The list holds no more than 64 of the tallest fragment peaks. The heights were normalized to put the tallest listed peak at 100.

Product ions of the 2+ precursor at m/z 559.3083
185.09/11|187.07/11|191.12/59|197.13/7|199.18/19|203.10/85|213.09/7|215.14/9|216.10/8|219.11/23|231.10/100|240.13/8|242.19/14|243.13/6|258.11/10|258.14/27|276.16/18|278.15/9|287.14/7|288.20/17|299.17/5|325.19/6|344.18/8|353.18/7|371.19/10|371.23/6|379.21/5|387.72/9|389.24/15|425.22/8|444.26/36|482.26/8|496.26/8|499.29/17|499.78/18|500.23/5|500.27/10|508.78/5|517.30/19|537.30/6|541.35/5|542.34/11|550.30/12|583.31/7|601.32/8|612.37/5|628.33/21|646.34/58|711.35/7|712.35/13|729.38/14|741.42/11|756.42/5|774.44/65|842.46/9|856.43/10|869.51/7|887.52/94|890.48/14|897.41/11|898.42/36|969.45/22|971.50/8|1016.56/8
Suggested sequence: TELKEQLEK, 0.99
Modifications: none
Precursor error: -0.5 ppm
Share of listed intensity explained: 69%
Backbone bonds with an ion: 8 of 8
Protein match: DNA-directed RNA polymerase subunit alpha (rpoA, Q8KAJ8)
Protein positions: 304-312
Protein's organism: Chlorobaculum tepidum
Neutral mass: 1116.602 Da
Termini: one end was not made by the enzyme
Matched peaks: 231.10 = b2; 887.52 = y7; 203.10 = a2; 774.44 = y6; 646.34 = y5; 444.26 = y7^2; 258.14 = y2-H2O; 628.33 = y5-H2O; 517.30 = y4; 276.16 = y2; 499.78 = y8-H2O^2; 499.29 = y4-H2O; 389.24 = y3; 729.38 = b6; 242.19 = int(LK); 712.35 = b6-NH3; 550.30 = precursor-H2O^2; 500.27 = y4-NH3; 258.11 = int(EQ); 371.19 = int(EQL); 215.14 = int(EL-CO); 387.72 = y6^2; 842.46 = b7; 344.18 = b3; 601.32 = b5; 1016.56 = y8; 971.50 = b8; 583.31 = b5-H2O; 869.51 = y7-H2O; 213.09 = b2-H2O; 353.18 = int(EQL-H2O); 243.13 = int(EL); 371.23 = y3-H2O; 756.42 = y6-H2O; 500.23 = int(EQLE); 508.78 = y8^2; 379.21 = y6-NH3^2

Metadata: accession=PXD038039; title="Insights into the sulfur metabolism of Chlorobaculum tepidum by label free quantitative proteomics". Sampled organism(s): Chlorobaculum tepidum TLS. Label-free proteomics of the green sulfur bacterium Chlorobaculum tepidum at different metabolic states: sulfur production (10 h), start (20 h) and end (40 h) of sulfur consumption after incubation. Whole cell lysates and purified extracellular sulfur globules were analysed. Sample conditions: material: whole cell lysate; time: 40 hours post incubation. Protein digestion was performed with trypsin. Fragmentation was done with HCD.